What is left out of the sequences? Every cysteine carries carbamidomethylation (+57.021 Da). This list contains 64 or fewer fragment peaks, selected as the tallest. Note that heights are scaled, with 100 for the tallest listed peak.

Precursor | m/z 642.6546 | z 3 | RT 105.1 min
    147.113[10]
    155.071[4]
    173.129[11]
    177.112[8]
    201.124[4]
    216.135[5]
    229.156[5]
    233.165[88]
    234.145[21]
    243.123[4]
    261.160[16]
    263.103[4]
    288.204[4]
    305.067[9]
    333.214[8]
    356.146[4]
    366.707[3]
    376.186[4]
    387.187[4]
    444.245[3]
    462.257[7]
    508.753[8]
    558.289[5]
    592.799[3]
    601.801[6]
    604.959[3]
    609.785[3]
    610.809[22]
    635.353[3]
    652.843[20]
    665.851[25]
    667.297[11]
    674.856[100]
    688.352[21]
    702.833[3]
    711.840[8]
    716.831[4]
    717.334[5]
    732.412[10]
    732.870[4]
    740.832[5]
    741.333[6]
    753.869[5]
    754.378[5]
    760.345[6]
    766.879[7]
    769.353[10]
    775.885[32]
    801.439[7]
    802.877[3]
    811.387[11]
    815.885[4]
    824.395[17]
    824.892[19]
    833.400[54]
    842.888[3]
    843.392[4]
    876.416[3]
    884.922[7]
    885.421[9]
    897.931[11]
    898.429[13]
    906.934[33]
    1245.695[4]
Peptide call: LFDSDPITVVLPEEVSK and a calcium ion in place of two protons (+37.947 Da), position not fixed by the fragments
How sure: high
Protein's organism: Mus musculus
Neutral mass: 1924.942 Da
Labelled peaks:
    147.113[10] y1
    155.071[4] n/a
    173.129[11] internal TV-28
    177.112[8] n/a
    201.124[4] internal TV
    216.135[5] y2-18
    229.156[5] n/a
    233.165[88] a2
    234.145[21] y2
    243.123[4] n/a
    261.160[16] b2
    263.103[4] internal FD
    288.204[4] n/a
    305.067[9] n/a
    333.214[8] y3
    356.146[4] internal PEE
    366.707[3] n/a
    376.186[4] b3
    387.187[4] n/a
    444.245[3] y4-18
    462.257[7] y4
    508.753[8] n/a
    558.289[5] n/a
    592.799[3] n/a
    601.801[6] n/a
    604.959[3] y16^3+
    609.785[3] n/a
    610.809[22] n/a
    635.353[3] n/a
    652.843[20] n/a
    665.851[25] n/a
    667.297[11] n/a
    674.856[100] n/a
    688.352[21] y6
    702.833[3] n/a
    711.840[8] n/a
    716.831[4] n/a
    717.334[5] n/a
    732.412[10] n/a
    732.870[4] n/a
    740.832[5] n/a
    741.333[6] n/a
    753.869[5] n/a
    754.378[5] n/a
    760.345[6] n/a
    766.879[7] y14-18^2+
    769.353[10] n/a
    775.885[32] y14^2+
    801.439[7] y7
    802.877[3] n/a
    811.387[11] n/a
    815.885[4] n/a
    824.395[17] y15-18^2+
    824.892[19] y15-17^2+
    833.400[54] y15^2+
    842.888[3] n/a
    843.392[4] n/a
    876.416[3] n/a
    884.922[7] n/a
    885.421[9] n/a
    897.931[11] y16-18^2+
    898.429[13] y16-17^2+
    906.934[33] y16^2+
    1245.695[4] n/a

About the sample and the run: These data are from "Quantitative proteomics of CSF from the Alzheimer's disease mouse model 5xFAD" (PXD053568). The sample is from Mus musculus. Recorded for this sample: material: cerebrospinal fluid. Proteins were subjected to digestion with trypsin. Instrument: Q Exactive HF, HCD.